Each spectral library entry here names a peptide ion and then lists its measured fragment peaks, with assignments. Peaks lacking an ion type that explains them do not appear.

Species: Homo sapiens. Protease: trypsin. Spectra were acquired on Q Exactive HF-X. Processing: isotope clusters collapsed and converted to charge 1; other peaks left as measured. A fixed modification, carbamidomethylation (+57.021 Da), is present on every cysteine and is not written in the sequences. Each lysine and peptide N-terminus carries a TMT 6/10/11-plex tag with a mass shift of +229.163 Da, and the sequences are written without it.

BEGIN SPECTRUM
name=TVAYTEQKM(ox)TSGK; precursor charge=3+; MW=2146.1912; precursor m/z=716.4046
mass|Abundance|assignment
230.171|1.00|intact tag
331.219|0.22|b1
520.330|0.20|y3
376.277|0.19|y1
1351.803|0.18|a8
430.287|0.16|b2
501.325|0.15|b3
1653.927|0.13|y11-CH4SO
704.416|0.12|y5-CH4SO
2147.205|0.11|precursor
621.379|0.10|y4
1189.734|0.09|y7-CH4SO
664.389|0.09|b4
1379.799|0.09|b8
433.298|0.08|y2
303.224|0.08|a1
1582.888|0.07|y10-CH4SO
1419.823|0.07|y9-CH4SO
102.055|0.07|imm. E
402.292|0.07|a2
1752.996|0.06|y12-CH4SO
894.478|0.06|b6
1061.674|0.06|y6-CH4SO
END SPECTRUM
Confidence in the match: 99%

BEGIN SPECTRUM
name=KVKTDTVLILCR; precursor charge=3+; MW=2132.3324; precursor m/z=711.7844
mass|Abundance|assignment
2133.348|1.00|precursor
230.171|0.22|intact tag
1573.035|0.21|b8
1259.833|0.19|b5
1459.951|0.14|b7
874.521|0.11|y7
175.120|0.11|y1
1686.120|0.09|b9
1431.956|0.05|a7
318.124|0.04|y2-NH3
680.945|0.02|b6++
587.430|0.02|b1
1545.038|0.02|a8
1360.881|0.02|b6
112.087|0.02|imm. R-NH3
431.209|0.02|y3-NH3
1447.857|0.02|y10
1090.597|0.02|y9
674.403|0.02|y5
133.043|0.01|imm. C(cam)
1043.757|0.01|b3
158.093|0.01|y1-NH3
448.235|0.01|y3
END SPECTRUM
Confidence in the match: 99%